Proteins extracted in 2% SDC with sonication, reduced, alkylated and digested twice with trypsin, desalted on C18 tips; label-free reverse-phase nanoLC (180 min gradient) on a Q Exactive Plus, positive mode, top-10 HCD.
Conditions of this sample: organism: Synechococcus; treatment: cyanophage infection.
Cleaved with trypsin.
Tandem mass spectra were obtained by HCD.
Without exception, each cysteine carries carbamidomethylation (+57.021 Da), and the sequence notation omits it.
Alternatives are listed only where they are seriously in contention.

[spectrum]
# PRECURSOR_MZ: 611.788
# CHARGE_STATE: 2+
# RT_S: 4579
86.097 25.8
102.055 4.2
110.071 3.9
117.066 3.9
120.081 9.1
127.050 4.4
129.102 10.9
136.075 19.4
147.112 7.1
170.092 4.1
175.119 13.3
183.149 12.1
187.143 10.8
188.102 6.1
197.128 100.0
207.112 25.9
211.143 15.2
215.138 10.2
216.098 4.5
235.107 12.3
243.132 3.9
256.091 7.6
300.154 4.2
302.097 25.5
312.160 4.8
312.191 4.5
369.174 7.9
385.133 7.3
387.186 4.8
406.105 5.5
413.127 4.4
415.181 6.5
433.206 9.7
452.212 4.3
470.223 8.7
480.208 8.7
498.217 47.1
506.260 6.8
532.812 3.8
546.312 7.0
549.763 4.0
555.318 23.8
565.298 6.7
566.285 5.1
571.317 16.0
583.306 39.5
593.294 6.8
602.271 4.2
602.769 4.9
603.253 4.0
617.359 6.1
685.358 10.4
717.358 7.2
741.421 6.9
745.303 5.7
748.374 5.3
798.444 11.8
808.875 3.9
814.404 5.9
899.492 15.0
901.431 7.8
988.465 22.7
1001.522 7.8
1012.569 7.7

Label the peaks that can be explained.
- y1, 175.119
- y5, 571.317
- y6, 685.358
- y7, 814.404
- y8, 901.431
- y9, 988.465
- b2, 235.107
- a2, 207.112
- E immonium, 102.055
- Y immonium, 136.075

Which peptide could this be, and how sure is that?
* AYSSENPEAVR, probability 0.99

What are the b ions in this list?
b2.